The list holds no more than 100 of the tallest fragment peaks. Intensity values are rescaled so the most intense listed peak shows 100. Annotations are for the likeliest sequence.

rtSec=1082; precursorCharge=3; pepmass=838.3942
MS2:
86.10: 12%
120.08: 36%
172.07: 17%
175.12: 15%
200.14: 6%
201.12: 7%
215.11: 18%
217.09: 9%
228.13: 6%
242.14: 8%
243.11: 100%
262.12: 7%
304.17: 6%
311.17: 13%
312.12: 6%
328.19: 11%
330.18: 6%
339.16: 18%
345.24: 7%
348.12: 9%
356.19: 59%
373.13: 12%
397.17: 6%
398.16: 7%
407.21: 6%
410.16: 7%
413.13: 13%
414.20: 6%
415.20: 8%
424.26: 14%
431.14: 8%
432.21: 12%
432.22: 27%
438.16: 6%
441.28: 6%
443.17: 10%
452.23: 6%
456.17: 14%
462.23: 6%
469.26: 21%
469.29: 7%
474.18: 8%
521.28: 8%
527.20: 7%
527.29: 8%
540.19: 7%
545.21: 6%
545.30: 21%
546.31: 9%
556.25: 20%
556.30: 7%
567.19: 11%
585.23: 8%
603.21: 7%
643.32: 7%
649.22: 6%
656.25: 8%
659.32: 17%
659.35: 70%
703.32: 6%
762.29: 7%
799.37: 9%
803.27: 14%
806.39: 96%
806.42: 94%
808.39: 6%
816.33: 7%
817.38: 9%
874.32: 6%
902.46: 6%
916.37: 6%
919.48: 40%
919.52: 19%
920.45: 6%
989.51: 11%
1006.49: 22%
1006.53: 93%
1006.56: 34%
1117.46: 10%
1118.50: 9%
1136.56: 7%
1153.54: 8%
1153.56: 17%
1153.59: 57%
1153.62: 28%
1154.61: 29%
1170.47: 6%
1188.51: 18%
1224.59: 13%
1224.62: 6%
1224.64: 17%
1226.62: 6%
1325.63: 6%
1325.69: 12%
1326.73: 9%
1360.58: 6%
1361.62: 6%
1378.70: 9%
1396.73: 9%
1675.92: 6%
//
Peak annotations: 175.12 y1; 304.17 y2; 432.22 y3; 545.30 y4; 659.35 y5; 330.18 y5++; 806.42 y6; 919.48 y7; 1006.53 y8; 1153.59 y9; 1224.64 y10; 1325.69 y11; 1396.73 y12; 172.07 b2; 243.11 b3; 356.19 b4; 556.30 b6; 1188.51 b12; 1360.58 b14; 415.20 y3-NH3; 527.29 y4-H2O; 902.46 y7-NH3; 989.51 y8-NH3; 1136.56 y9-NH3; 1378.70 y12-H2O; 339.16 b4-NH3; 799.37 b8-NH3; 215.11 a3; 200.14 internal NI-CO; 228.13 internal NI; 262.12 internal FN; 348.12 internal SME; 462.23 internal SLFN; 86.10 immonium L/I; 120.08 immonium F
Best hit: NGALISMEN[+0.9840]GEATAFSLFNIQER (very likely, 85%)
Mods: deamidation on N9; Molecular formula: C108H169N29O38S; Theoretical neutral mass: 2512.1904 Da; Precursor mass error: -11.8 ppm; Matched intensity: 53%; From protein: Large ribosomal subunit assembly factor BipA (bipA, O25225); Species: Helicobacter pylori; Order taken from the database: N1-G2, I5-S6, M7-E11

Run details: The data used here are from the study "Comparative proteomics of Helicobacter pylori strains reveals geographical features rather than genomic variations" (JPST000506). The sample: organism: Helicobacter pylori. Digest: trypsin.